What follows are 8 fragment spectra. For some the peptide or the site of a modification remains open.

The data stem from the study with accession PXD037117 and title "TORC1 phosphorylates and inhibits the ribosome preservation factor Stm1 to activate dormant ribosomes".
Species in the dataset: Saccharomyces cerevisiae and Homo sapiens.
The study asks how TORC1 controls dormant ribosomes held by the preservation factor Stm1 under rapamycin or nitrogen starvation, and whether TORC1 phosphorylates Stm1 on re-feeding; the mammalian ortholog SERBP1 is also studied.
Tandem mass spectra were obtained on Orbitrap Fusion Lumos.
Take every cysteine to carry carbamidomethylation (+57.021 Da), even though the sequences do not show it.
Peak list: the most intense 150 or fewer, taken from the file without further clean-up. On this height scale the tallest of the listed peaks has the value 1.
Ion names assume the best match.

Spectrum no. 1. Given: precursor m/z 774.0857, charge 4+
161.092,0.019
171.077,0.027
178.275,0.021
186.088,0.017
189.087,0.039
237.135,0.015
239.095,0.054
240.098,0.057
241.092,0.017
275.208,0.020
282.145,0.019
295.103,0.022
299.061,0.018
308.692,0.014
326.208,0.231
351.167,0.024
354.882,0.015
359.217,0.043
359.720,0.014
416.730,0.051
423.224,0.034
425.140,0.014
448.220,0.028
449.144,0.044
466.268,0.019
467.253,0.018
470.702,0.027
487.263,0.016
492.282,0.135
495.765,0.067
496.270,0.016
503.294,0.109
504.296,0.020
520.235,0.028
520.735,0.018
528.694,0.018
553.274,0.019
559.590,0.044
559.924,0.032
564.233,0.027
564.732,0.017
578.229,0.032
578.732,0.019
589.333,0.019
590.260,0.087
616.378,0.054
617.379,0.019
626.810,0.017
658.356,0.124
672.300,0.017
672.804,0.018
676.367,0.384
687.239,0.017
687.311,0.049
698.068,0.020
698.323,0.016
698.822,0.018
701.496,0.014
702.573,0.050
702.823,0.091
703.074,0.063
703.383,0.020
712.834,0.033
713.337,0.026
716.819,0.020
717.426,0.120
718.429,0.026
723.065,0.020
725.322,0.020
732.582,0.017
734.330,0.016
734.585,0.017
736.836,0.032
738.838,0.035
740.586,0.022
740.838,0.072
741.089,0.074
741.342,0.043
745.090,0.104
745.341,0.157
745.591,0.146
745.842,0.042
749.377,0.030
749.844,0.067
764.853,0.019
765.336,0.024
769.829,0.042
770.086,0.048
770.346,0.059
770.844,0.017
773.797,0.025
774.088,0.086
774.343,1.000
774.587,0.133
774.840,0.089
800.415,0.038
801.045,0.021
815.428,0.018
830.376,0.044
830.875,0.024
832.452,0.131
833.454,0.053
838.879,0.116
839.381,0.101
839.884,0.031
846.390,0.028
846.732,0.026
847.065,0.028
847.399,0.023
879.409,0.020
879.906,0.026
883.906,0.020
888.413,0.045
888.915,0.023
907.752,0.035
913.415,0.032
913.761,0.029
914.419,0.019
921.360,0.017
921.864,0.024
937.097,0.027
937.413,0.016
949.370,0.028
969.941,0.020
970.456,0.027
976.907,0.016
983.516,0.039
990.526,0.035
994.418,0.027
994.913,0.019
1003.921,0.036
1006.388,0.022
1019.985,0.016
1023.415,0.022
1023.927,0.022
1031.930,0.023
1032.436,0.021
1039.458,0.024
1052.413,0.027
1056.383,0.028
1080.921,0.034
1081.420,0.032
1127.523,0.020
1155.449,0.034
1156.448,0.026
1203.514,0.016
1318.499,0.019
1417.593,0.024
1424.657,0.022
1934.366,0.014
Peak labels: y2 +KK at 275.208; y4 +NN at 503.294; y5 +I at 616.378; y5 2+ at 308.692; y6 +T at 717.426; y6 2+ at 359.217; y7 +D at 832.452; y7 2+ at 416.730; y8 2+ +T at 467.253; y9 +G at 990.526; y9 2+ at 495.765; y10 2+ +D at 553.274; y11 2+ +F at 626.810; y13 +GD at 1424.657; y13 2+ at 712.834; y14 2+ +D at 770.346; y15 2+ +H at 838.879; y15 3+ at 559.590; y16 2+ +V at 888.413; y17 2+ +Y at 969.941; y22 3+ at 846.390; y24 3+ +SN at 913.415; b2 +ST at 189.087; b9 at 1056.383; b9 2+ at 528.694; b10 +V at 1155.449; b10 2+ at 578.229; b11 +Y at 1318.499; b12 +V at 1417.593; b16 2+ at 921.360; b18 2+ +FD at 1052.413; b19 2+ +G at 1080.921; y7-NH3 at 815.428; y15-NH3 2+ at 830.376; y16-H2O 2+ at 879.409; y16-NH3 2+ at 879.906; b2-H2O at 171.077; b19-H3PO4 2+ at 1031.930; a2 at 161.092; parent-NH3 4+ at 769.829; parent 4+ at 774.088; internal HDGD at 425.140; y6 2+ 13C at 359.720; y9 2+ 13C at 496.270; y4 13C at 504.296; y15 3+ 13C at 559.924; b10 2+ 13C at 578.732; y5 13C at 617.379; y13 2+ 13C at 713.337; y6 13C at 718.429; parent-NH3 4+ 13C at 770.086; y14 2+ 13C at 770.844; y15-NH3 2+ 13C at 830.875; y7 13C at 833.454; y15 2+ 13C at 839.381; y15 2+ 13C2 at 839.884; y22 3+ 13C at 846.732; y22 3+ 13C2 at 847.065; y22 3+ 13C3 at 847.399; y16 2+ 13C at 888.915; y24 3+ 13C at 913.761; b16 2+ 13C at 921.864; y17 2+ 13C at 970.456; b19-H3PO4 2+ 13C at 1032.436; b19 2+ 13C at 1081.420; b10 13C at 1156.448
First choice: STS(+79.97)SNHFTNVYVHDGDFDGTDTINNKK [30%]; or STSS(+79.97)NHFTNVYVHDGDFDGTDTINNKK [30%]; or STSSNHFT(+79.97)NVYVHDGDFDGTDTINNKK [15%]; or S(+79.97)TSSNHFTNVYVHDGDFDGTDTINNKK [15%]
Localization is not certain.
Neutral mass: 3092.314 Da

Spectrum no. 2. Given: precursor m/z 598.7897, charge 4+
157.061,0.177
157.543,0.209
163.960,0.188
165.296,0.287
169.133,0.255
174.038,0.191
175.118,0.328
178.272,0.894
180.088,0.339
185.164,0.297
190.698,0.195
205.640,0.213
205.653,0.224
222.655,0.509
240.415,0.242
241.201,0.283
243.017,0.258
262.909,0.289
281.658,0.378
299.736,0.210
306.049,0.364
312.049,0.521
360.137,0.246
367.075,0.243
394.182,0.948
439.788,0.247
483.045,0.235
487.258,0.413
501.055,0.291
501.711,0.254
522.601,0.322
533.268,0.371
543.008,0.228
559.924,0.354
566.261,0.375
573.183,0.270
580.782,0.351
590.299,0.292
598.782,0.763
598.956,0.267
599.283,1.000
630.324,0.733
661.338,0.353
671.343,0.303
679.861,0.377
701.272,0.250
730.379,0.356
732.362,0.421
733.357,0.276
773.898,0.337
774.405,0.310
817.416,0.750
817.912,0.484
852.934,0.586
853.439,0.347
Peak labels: nothing assigned
First choice: unidentified
Neutral mass: 2391.130 Da

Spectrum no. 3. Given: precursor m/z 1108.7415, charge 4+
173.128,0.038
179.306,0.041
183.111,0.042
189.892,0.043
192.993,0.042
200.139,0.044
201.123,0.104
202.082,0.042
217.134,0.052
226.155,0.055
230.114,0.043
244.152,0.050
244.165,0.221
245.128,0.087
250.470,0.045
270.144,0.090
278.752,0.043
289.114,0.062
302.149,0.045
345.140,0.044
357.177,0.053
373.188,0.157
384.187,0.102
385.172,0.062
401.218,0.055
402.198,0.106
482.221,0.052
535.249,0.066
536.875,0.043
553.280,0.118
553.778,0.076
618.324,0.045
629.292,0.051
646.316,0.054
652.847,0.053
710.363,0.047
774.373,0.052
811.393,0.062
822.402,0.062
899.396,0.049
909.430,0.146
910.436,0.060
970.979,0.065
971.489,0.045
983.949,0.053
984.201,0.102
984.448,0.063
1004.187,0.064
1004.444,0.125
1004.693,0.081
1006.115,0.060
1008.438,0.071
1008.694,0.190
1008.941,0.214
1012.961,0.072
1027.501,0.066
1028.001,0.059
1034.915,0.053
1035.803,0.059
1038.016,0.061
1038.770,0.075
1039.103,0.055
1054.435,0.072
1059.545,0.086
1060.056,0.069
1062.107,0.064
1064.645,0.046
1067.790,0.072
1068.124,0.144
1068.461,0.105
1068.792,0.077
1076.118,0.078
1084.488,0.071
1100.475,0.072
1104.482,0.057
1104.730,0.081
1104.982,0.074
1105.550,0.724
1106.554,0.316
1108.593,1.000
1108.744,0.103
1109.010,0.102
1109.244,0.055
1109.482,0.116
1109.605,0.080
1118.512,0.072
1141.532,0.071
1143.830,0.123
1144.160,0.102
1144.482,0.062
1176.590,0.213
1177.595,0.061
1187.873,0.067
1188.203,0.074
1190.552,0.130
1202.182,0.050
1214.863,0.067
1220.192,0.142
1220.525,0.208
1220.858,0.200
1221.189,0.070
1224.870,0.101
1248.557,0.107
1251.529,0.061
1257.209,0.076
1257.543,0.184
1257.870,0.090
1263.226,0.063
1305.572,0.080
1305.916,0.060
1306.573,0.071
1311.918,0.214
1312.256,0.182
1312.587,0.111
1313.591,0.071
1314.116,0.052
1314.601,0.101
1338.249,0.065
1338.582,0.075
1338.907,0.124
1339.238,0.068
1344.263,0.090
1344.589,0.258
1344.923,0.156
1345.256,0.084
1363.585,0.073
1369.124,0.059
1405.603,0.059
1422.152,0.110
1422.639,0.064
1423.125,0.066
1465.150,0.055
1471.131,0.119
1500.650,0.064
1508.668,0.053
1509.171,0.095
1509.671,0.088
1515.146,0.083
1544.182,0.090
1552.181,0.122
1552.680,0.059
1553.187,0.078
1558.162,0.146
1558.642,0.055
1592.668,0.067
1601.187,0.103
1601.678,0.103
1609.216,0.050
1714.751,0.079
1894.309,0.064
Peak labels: y2 +PK at 244.165; y7 at 822.402; y8 +S at 909.430; y10 +PV at 1105.550; y10 2+ at 553.280; y11 +A at 1176.590; y12 2+ +K at 652.847; y13 2+ +D at 710.363; y21 2+ at 1190.552; y23 2+ +DD at 1305.572; y28 3+ at 1038.770; y29 2+ +S at 1601.187; y29 3+ at 1067.790; y31 2+ +NL at 1714.751; y33 3+ +TE at 1220.192; y35 3+ +FQ at 1311.918; y36 3+ +P at 1344.263; b2 +IS at 201.123; b4 +SN at 402.198; b6 +PF at 646.316; b7 +Q at 774.373; b10 +TEN at 1118.512; y2-H2O at 226.155; y19-H3PO4 2+ at 1027.501; y27-H3PO4 2+ at 1465.150; y28-H3PO4 2+ at 1508.668; y29-H3PO4 2+ at 1552.181; y29-NH3 2+ at 1592.668; b2-H2O at 183.111; b3-H2O at 270.144; b4-H2O at 384.187; b4-NH3 at 385.172; b5-NH3 at 482.221; b6-NH3 at 629.292; a2 at 173.128; a6 at 618.324; parent-NH3 4+ at 1104.482; parent 4+ at 1108.744; internal KA at 200.139; internal SN at 202.082; internal PF-CO at 217.134; internal QT at 230.114; internal PF at 245.128; internal SSN at 289.114; internal TEN at 345.140; internal ENL at 357.177; internal PFQ at 373.188; y10 2+ 13C at 553.778; y8 13C at 910.436; y19-H3PO4 2+ 13C at 1028.001; y28 3+ 13C at 1039.103; y29 3+ 13C at 1068.124; y29 3+ 13C2 at 1068.461; y29 3+ 13C3 at 1068.792; parent-NH3 4+ 13C at 1104.730; parent-NH3 4+ 13C2 at 1104.982; y10 13C at 1106.554; parent 4+ 13C at 1109.010; parent 4+ 13C2 at 1109.244; parent 4+ 13C3 at 1109.482; y11 13C at 1177.595; y33 3+ 13C at 1220.525; y33 3+ 13C2 at 1220.858; y33 3+ 13C3 at 1221.189; y35 3+ 13C at 1312.256; y35 3+ 13C2 at 1312.587; y36 3+ 13C at 1344.589; y36 3+ 13C2 at 1344.923; y36 3+ 13C3 at 1345.256; y28-H3PO4 2+ 13C at 1509.171; y28-H3PO4 2+ 13C2 at 1509.671; y29-H3PO4 2+ 13C at 1552.680; y29-H3PO4 2+ 13C2 at 1553.187; y29 2+ 13C at 1601.678
First choice: ISSNPFQTENLSSSSENDDVENHS(+79.97)LSNDKAPVSESQSFPK [55%]; or ISSNPFQTENLSSSSENDDVENHSLS(+79.97)NDKAPVSESQSFPK [40%]
Localization is not certain.
Neutral mass: 4430.937 Da

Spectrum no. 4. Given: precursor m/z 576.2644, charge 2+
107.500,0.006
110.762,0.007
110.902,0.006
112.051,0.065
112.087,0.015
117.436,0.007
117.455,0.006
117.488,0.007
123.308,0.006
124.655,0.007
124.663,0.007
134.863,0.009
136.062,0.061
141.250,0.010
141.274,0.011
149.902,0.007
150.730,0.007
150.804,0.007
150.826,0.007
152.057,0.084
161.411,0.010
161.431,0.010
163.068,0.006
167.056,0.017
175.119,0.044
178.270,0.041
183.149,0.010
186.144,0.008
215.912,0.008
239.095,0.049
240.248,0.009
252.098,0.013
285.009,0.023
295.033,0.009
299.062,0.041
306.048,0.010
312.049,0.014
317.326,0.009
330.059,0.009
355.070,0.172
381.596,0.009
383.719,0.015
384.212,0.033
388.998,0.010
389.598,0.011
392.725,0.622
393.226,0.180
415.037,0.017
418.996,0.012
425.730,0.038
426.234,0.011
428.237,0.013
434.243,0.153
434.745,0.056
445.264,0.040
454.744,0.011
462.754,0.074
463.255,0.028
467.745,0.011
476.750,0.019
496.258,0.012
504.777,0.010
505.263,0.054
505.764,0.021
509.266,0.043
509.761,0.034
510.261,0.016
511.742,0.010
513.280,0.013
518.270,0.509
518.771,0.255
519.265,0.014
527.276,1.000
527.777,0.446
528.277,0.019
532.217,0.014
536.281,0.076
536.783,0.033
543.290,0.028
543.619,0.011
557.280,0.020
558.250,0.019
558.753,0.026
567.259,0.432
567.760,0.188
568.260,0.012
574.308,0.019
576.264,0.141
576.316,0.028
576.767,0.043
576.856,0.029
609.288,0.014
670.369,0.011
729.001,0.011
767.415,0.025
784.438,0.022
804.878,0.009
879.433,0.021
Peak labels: y1 +R at 175.119; y3 +NR at 445.264; y4 +E at 574.308; y6 +PL at 784.438; y6 2+ at 392.725; y8 2+ +GT(+79.97) at 511.742; y3-NH3 at 428.237; y4-NH3 at 557.280; y5-NH3 at 670.369; y6-NH3 at 767.415; y6-H2O 2+ at 383.719; y6-NH3 2+ at 384.212; y7-H3PO4 2+ at 434.243; y8-H3PO4 2+ at 462.754; b6-H3PO4 at 609.288; b8-H3PO4 at 879.433; parent-H3PO4 2+ at 527.276; parent-H2O 2+ at 567.259; parent 2+ at 576.264; internal LENR at 513.280; immonium R-NH3 at 112.087; y6 2+ 13C at 393.226; y7-H3PO4 2+ 13C at 434.745; y8-H3PO4 2+ 13C at 463.255; parent-H3PO4 2+ 13C at 527.777; parent-H3PO4 2+ 13C2 at 528.277; parent-H2O 2+ 13C at 567.760; parent-H2O 2+ 13C2 at 568.260; parent 2+ 13C at 576.767
First choice: EGT(+79.97)PLENRR [99%]
Mods: phosphorylation on T3
Neutral mass: 1150.514 Da

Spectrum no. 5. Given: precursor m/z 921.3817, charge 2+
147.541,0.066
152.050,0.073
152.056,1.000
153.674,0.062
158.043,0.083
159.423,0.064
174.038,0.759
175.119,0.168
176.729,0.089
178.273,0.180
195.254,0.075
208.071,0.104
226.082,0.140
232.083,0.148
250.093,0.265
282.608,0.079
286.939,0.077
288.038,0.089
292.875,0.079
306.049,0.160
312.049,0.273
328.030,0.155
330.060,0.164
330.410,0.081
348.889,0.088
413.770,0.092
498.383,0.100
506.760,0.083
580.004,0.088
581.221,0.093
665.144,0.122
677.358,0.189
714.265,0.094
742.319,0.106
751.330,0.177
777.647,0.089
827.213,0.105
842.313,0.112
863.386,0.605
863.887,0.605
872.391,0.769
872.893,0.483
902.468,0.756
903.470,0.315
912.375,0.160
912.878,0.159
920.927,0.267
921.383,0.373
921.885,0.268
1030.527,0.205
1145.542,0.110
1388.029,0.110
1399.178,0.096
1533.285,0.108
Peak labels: nothing assigned
First choice: unassigned
Neutral mass: 1840.749 Da

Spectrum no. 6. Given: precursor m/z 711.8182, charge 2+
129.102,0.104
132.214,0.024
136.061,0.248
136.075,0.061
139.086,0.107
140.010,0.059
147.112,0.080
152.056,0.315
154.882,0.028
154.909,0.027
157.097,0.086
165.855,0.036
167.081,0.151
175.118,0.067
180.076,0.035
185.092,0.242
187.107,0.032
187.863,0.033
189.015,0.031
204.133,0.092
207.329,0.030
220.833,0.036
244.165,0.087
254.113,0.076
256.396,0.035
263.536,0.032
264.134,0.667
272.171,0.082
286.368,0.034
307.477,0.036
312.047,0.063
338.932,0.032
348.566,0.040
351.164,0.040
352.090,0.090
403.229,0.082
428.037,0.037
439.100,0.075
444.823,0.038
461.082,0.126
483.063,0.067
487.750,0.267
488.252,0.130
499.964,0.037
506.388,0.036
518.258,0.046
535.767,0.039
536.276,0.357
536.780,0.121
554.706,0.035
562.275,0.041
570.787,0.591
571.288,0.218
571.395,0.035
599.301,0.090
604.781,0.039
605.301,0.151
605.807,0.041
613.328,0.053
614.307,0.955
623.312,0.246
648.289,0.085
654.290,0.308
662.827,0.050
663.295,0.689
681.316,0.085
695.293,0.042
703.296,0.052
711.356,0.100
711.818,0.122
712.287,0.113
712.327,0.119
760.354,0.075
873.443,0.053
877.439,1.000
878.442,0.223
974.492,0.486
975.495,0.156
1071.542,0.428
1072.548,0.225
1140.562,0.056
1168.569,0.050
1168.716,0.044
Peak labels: y1 +K at 147.112; y2 +G at 204.133; y4 +AQ at 403.229; y5 +D at 518.258; y6 +Y at 681.316; y8 +PV at 877.439; y9 +P at 974.492; y9 2+ at 487.750; y10 +P at 1071.542; y10 2+ at 536.276; b2 +SP at 185.092; b3 +S(+79.97) at 352.090; y1-H2O at 129.102; y2-NH3 at 187.107; y11-H3PO4 at 1140.562; y11-H3PO4 2+ at 570.787; b2-H2O at 167.081; b3-H3PO4 at 254.113; b4-H3PO4 at 351.164; a2 at 157.097; parent-H3PO4 2+ at 662.827; parent 2+ at 711.818; immonium Y at 136.075; y9 2+ 13C at 488.252; y10 2+ 13C at 536.780; y11-H3PO4 2+ 13C at 571.288; parent 2+ 13C at 712.327; y8 13C at 878.442; y9 13C at 975.495; y10 13C at 1072.548
First choice: SPS(+79.97)PPPVYDAQGK [90%]; or S(+79.97)PSPPPVYDAQGK [5%]
Localization is not certain.
Mods: phosphorylation on S3
Neutral mass: 1421.622 Da

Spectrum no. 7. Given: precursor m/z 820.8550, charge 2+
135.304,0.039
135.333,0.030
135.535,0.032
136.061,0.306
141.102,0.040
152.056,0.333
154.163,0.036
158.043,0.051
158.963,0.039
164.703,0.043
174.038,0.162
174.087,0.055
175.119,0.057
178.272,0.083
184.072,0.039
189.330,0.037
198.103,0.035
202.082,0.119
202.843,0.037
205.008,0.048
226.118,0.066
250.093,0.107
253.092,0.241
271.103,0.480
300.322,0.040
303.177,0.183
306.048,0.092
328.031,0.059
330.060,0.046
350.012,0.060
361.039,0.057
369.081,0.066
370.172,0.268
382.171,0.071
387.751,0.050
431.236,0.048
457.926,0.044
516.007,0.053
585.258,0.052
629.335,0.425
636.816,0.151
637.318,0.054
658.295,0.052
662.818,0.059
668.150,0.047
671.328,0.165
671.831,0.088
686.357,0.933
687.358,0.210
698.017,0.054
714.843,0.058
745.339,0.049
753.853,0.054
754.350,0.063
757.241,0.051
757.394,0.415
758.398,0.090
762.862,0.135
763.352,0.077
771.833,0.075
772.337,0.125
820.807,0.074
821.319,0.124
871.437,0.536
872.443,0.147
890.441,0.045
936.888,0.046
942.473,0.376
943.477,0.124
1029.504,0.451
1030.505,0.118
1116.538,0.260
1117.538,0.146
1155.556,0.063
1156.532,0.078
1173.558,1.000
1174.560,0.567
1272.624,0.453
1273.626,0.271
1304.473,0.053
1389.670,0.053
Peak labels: y1 +R at 175.119; y2 +Q at 303.177; y3 +Q at 431.236; y5 +PT at 629.335; y6 +G at 686.357; y7 +A at 757.394; y8 +N at 871.437; y9 +A at 942.473; y10 +S at 1029.504; y11 +S at 1116.538; y12 +G at 1173.558; y13 +V at 1272.624; y13 2+ at 636.816; b2 +NS at 202.082; b3 +S(+79.97) at 369.081; y12-H2O at 1155.556; y12-NH3 at 1156.532; y14-H3PO4 2+ at 671.328; y15-H3PO4 2+ at 714.843; b2-H2O at 184.072; b3-H3PO4 at 271.103; b4-H3PO4 at 370.172; a2 at 174.087; internal AGP at 226.118; y13 2+ 13C at 637.318; y14-H3PO4 2+ 13C at 671.831; y6 13C at 687.358; y7 13C at 758.398; y8 13C at 872.443; y9 13C at 943.477; y10 13C at 1030.505; y11 13C at 1117.538; y12 13C at 1174.560; y13 13C at 1273.626
First choice: NSS(+79.97)VGSSANAGPTQQR [90%]; or NS(+79.97)SVGSSANAGPTQQR [10%]
Localization is not certain.
Mods: phosphorylation on S3
Neutral mass: 1639.695 Da

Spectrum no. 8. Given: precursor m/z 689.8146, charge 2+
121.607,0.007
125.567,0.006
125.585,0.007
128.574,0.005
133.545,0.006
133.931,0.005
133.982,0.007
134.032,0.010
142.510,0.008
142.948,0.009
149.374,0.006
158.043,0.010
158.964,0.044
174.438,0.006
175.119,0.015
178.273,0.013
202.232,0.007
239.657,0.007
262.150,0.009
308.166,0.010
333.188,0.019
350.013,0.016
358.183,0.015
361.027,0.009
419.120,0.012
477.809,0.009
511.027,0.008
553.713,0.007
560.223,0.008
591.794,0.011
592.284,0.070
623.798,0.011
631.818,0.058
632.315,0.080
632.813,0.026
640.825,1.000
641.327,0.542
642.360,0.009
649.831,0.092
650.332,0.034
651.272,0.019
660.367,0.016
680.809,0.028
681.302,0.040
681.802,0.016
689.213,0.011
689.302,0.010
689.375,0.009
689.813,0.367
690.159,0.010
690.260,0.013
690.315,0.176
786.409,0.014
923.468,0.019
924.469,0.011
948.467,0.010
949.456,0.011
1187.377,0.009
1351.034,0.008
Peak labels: nothing assigned
First choice: not identified
Neutral mass: 1377.615 Da